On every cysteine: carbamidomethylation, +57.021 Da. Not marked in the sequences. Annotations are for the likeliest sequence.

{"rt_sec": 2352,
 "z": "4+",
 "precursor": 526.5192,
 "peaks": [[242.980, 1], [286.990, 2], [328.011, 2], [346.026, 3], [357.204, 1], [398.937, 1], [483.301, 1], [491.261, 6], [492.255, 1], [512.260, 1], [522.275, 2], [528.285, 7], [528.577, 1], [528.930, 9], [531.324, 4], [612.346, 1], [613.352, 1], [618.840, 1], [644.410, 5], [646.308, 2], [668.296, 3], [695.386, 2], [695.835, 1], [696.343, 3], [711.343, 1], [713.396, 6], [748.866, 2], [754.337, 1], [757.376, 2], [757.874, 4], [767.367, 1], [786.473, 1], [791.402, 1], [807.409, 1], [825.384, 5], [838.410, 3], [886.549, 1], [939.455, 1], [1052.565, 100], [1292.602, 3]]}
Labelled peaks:
mz,ion
491.26,y4
791.40,y8
646.31,y12²⁺
695.84,y13²⁺ +V
483.30,b4
612.35,b5 +E
713.40,b6 +T
357.20,b6²⁺
757.38,b14²⁺
695.39,b6-H2O
512.26,b9-H2O²⁺
748.87,b14-NH3²⁺
Candidate sequences: {"VRINETVNDRDGGSVTNTR": 0.90}
PTMs: none
Elemental formula: C83H143N31O33
Error: +0.6 ppm
Order taken from the database: V1-N4, N8-D11, G12-S14, T16-R19

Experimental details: Organism: Pseudomonas fluorescens. The sample: material: cells; medium: BHI broth; time: 24 h growth; extract: whole-cell lysate, tryptic digest. Proteolysis: trypsin. Recorded on TripleTOF 6600.